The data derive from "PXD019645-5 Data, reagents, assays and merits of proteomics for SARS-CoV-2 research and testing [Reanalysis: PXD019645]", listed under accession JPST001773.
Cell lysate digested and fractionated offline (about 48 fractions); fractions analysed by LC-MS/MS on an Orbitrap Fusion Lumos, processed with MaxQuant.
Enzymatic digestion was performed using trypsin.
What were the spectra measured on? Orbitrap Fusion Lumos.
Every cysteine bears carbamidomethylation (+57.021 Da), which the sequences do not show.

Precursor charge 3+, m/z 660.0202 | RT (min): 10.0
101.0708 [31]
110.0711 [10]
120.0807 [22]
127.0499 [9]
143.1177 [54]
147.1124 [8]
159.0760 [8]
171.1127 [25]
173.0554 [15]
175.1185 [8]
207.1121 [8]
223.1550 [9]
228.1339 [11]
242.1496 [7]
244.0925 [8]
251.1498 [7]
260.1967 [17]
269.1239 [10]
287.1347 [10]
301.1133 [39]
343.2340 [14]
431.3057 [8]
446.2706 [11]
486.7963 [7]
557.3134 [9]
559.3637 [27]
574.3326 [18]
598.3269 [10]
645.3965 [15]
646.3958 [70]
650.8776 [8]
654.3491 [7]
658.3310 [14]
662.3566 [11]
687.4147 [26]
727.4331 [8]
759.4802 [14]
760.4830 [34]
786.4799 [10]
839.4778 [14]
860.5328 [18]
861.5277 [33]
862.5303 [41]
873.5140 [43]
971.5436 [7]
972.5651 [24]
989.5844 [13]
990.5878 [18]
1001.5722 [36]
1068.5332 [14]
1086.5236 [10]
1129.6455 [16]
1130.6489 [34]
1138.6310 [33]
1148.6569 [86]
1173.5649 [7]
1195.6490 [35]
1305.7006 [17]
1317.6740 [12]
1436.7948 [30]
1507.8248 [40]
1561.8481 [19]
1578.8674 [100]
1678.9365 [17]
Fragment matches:
1578.8674  y15
143.1177  internal VA-CO
873.5140  y8
1507.8248  y14
301.1133  b3
1001.5722  y9
1195.6490  y11
1138.6310  y10
101.0708  immonium Q
1436.7948  y13
687.4147  y6
171.1127  internal VA
1561.8481  y15-NH3
574.3326  y5
1305.7006  y12-H2O
173.0554  b2
839.4778  y16²⁺
228.1339  internal QV
662.3566  y12²⁺
446.2706  y4
598.3269  y11²⁺
786.4799  y7
110.0711  immonium H
175.1185  y1
244.0925  internal DQ
242.1496  internal LQ
654.3491  precursor-NH3³⁺
Proposed peptide: GDQVAALQGHQSVIQALSR - high
Modifications: none
Chemical formula: C83H140N28O28
Monoisotopic mass: 1977.0392 Da
Explained intensity: 49%